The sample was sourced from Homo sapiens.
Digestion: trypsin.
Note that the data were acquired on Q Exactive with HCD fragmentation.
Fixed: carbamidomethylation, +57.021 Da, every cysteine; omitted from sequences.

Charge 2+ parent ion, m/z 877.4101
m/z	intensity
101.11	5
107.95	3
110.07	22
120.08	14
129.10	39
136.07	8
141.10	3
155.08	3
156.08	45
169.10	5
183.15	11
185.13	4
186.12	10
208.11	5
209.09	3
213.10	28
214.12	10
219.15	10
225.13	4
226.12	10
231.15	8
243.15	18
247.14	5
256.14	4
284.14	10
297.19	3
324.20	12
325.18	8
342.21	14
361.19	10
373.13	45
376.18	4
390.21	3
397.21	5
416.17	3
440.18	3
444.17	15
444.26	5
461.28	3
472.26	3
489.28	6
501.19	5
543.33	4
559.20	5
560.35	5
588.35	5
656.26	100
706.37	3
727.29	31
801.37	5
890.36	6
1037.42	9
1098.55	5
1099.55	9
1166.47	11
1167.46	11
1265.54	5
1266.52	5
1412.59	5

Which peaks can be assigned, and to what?
y1+ 156.08
y2+ 213.10
y3+ 373.13
y4+ 559.20
y5+ 656.26
y6+ 727.29
y7+ 890.36
y8+ 1037.42
y9+ 1166.47
y10+ 1265.54
y11+ 1412.59
b2+ 243.15
b3+ 342.21
b4+ 489.28
b5+ 588.35
b9+ 1098.55
b2-H2O+ 225.13
b2-NH3+ 226.12
b3-H2O+ 324.20
b3-NH3+ 325.18
b4-NH3+ 472.26
a1+ 101.11
a4+ 461.28
a5+ 560.35
int(AP-CO) 141.10
int(AP) 169.10
int(NV-CO) 186.12
int(NV) 214.12
int(VF-CO) 219.15
int(VF) 247.14
int(PW-CO) 256.14
int(PW) 284.14
int(NVF) 361.19
int(FVE) 376.18
int(EFY) 440.18
int(PWC) 444.17
int(PWCG) 501.19
imm(H) 110.07
imm(F) 120.08
imm(Y) 136.07

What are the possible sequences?
- KNVFVEFYAPWCGH: 99%